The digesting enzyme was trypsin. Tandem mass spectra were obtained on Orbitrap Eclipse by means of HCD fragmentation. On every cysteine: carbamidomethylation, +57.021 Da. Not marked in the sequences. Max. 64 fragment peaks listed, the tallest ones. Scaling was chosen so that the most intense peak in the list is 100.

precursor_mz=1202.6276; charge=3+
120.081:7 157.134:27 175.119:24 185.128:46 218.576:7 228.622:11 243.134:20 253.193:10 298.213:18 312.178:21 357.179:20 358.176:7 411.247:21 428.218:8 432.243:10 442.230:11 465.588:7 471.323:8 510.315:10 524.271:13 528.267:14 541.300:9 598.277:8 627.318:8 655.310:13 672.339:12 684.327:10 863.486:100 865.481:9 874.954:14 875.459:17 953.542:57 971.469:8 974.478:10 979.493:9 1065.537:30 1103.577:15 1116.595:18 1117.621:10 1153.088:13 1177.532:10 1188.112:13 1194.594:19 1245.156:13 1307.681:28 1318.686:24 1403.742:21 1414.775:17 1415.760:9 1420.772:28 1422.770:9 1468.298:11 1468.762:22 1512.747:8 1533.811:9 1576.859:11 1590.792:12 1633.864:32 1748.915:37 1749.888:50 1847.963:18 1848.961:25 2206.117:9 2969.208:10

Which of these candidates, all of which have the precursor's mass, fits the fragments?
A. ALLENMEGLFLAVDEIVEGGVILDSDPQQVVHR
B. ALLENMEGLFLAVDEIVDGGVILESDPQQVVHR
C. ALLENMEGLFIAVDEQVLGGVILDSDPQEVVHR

(B)
Number of matched b and y ions: 16 for A, 20 for B and 11 for C.

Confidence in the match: 0.99
Peak assignments: 120.08 imm(F), 157.13 a2, 175.12 y1, 185.13 b2, 243.13 int LE, 298.21 b3, 312.18 y2, 357.18 int LEN, 411.25 y3, 432.24 y7++, 510.32 y4, 524.27 b5-NH3, 541.30 b5, 655.31 b6-NH3, 672.34 b6, 863.49 y7, 874.95 y16++, 875.46 y16++ isotope, 1065.54 y9, 1188.11 y22++, 1194.59 y10, 1307.68 y11, 1403.74 y12-NH3, 1420.77 y12, 1576.86 y14, 1633.86 y15, 1748.92 y16, 1847.96 y17, 1848.96 y17 isotope